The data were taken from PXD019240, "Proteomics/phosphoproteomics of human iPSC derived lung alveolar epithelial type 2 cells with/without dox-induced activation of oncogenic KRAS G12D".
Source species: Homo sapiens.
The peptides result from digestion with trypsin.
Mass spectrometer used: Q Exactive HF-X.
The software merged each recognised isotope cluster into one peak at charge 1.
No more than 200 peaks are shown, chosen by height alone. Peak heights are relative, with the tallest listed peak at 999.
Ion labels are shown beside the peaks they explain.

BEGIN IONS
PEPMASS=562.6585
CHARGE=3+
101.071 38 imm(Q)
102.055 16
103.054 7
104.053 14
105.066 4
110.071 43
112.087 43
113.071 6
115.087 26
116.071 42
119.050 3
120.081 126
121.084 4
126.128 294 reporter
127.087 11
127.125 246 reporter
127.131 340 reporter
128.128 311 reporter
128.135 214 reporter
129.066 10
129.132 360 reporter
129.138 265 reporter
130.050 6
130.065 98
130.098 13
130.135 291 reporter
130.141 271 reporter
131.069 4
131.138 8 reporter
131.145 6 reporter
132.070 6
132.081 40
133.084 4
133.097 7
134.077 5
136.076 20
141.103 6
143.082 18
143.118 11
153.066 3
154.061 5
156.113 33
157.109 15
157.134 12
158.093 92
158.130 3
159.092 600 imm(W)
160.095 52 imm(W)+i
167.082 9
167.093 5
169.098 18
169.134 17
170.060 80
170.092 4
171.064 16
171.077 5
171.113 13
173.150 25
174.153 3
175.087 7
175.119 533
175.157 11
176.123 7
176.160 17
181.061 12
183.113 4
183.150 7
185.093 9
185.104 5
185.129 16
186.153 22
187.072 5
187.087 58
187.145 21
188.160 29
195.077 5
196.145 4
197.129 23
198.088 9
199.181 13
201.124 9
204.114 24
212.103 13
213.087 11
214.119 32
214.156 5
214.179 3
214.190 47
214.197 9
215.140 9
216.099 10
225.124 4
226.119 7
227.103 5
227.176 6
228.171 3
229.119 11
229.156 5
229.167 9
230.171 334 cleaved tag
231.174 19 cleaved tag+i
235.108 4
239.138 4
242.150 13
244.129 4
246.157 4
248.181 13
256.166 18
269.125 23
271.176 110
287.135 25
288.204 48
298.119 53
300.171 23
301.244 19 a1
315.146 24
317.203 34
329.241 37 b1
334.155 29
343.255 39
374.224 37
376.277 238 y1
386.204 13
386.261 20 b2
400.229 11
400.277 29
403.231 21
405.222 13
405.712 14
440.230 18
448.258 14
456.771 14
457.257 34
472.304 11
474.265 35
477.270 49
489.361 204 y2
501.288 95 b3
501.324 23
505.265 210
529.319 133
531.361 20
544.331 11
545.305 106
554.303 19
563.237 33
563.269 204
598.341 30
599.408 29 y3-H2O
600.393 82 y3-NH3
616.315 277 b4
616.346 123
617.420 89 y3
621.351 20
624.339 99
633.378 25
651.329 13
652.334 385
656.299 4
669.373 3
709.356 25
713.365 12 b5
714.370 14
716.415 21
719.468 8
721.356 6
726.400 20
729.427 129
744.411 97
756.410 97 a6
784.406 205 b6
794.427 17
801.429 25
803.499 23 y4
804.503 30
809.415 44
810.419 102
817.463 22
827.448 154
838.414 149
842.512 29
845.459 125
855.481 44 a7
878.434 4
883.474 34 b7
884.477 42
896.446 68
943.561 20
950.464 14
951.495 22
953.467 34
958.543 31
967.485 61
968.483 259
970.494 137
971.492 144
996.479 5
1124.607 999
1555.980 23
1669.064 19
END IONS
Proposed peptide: [TMT6plex]-VGDDPAVWQLK[TMT6plex] (prob. 99%)
Elemental formula: C72[13C]8H126N16[15N]2O21
Calculated monoisotopic mass: 1684.9554 Da
Error: -1.0 ppm
Share of listed intensity explained: 42%
Bonds covered: 10 of 10
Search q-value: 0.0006
Protein match: Talin-1 (TLN1, Q9Y490)
Location: 2105-2115
Taxon: Homo sapiens
Neutral mass: 1684.954 Da
Order taken from the database: none